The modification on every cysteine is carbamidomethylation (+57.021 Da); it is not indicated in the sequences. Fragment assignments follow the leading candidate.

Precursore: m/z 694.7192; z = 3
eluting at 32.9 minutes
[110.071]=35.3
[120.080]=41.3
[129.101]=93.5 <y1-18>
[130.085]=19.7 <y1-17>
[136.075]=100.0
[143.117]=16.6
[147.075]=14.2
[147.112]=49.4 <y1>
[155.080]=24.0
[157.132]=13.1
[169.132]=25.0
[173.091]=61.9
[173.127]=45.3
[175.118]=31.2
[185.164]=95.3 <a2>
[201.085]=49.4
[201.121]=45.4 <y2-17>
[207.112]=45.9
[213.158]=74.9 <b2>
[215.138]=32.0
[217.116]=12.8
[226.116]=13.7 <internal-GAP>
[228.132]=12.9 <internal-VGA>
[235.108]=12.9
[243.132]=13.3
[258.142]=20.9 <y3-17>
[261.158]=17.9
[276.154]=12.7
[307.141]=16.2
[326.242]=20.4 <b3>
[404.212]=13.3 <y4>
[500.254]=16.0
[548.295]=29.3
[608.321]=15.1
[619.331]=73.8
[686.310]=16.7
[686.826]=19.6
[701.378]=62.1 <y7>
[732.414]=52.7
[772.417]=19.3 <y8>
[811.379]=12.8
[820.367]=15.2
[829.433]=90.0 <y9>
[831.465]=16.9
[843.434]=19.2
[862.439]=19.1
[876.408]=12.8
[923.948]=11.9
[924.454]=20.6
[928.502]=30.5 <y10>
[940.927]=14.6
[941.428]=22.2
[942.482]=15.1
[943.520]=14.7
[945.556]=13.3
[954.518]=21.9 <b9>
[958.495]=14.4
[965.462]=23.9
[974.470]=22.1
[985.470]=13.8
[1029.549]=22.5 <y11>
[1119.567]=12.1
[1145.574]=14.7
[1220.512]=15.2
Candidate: VLLVDKDGNVTVGAPTVEGAK
Est. probability: 99%
Matched intensity: 38% | Bonds covered: 10 of 20 | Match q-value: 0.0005 | Residues whose order the peaks leave open: V1-L2, V4-N9, P15-V17, E18-A20

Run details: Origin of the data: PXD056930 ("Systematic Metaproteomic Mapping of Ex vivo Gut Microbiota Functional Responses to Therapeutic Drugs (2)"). Proteolytic enzyme: trypsin. Tandem mass spectra were obtained on Orbitrap Exploris 480 by means of HCD fragmentation.